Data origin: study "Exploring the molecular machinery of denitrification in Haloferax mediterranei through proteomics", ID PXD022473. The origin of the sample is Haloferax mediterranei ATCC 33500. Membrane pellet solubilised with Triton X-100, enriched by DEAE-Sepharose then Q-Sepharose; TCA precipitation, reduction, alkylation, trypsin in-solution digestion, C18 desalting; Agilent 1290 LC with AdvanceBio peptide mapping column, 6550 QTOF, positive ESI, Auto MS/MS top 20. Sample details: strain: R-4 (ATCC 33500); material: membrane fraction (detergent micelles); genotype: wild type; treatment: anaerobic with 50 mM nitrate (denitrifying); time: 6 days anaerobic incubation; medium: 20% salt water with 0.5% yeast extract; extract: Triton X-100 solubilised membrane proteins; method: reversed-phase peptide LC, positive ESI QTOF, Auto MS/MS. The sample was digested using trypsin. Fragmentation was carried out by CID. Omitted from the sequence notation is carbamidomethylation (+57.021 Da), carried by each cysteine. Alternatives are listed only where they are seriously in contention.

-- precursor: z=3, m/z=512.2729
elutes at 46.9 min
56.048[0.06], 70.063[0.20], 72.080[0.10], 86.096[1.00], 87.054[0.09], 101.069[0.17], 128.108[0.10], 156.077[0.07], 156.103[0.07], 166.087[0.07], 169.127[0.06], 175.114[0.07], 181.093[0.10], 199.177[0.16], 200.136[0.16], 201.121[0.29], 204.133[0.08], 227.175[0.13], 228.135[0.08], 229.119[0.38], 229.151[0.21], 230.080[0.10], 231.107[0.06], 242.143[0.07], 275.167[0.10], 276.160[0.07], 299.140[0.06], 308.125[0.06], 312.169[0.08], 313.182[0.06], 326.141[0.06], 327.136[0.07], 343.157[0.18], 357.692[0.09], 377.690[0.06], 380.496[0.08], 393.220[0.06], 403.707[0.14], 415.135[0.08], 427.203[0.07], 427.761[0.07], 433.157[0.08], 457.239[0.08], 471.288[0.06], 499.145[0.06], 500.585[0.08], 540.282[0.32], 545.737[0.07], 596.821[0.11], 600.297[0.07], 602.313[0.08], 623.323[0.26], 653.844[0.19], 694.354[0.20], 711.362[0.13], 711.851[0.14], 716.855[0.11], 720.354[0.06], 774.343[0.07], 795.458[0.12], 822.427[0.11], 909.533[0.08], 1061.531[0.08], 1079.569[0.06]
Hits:
1) LDNISGLQAPVHDR (confidence 99%)
Modifications: none
Precursor mass error: +4.5 ppm
Backbone bonds with an ion: 9 of 13
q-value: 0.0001
Source protein: Glycine dehydrogenase (gcvP1, I3R783)
Measured neutral mass: 1533.797 Da
Assignments:
427.203	y3
623.323	y5
312.169	y5^2
694.354	y6
822.427	y7
1079.569	y10
540.282	y10^2
596.821	y11^2
653.844	y12^2
711.362	y13^2
229.119	b2
343.157	b3
600.297	b6
1061.531	y10-H2O
326.141	b3-NH3
201.121	a2
228.135	internal-NI
70.063	immonium P
72.080	immonium V
86.096	immonium L/I
87.054	immonium N
101.069	immonium Q